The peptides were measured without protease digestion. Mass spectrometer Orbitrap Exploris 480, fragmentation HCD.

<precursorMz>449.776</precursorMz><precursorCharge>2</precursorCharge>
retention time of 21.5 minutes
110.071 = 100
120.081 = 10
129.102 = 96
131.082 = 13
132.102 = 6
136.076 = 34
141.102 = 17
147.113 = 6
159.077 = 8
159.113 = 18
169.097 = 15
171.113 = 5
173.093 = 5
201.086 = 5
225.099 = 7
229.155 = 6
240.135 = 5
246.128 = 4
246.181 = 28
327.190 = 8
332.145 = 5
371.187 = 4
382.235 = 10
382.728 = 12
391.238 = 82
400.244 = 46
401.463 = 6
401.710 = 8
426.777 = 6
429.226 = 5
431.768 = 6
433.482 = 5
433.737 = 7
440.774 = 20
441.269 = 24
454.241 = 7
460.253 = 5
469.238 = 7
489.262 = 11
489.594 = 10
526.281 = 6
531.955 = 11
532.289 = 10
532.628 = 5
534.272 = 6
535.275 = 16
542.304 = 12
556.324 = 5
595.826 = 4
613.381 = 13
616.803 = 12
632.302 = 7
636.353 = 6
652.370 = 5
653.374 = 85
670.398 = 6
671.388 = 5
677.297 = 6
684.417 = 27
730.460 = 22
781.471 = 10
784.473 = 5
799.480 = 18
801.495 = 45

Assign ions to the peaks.
246.181: y2 +KV, 730.460: y6, 801.495: y7 +A, 169.097: b2 +PA, 454.241: b4 +ER, 653.374: b6 +AK, 327.190: b6 2+, 781.471: b7 +K, 391.238: b7 2+, 229.155: y2-NH3, 784.473: y7-NH3, 636.353: b6-NH3, 382.235: b7-H2O 2+, 382.728: b7-NH3 2+, 141.102: a2, 440.774: precursor-H2O 2+, 441.269: precursor-NH3 2+

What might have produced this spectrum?
PAERAKKV (near certain)

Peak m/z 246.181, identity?
The ion at m/z 246.181 is y2, corresponding to the last 2 residues (KV), charge 1+.

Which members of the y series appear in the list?
y2, y6 and y7.

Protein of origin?
Elongation factor 2 (EEF2, P13639, Homo sapiens), residues 246 to 253.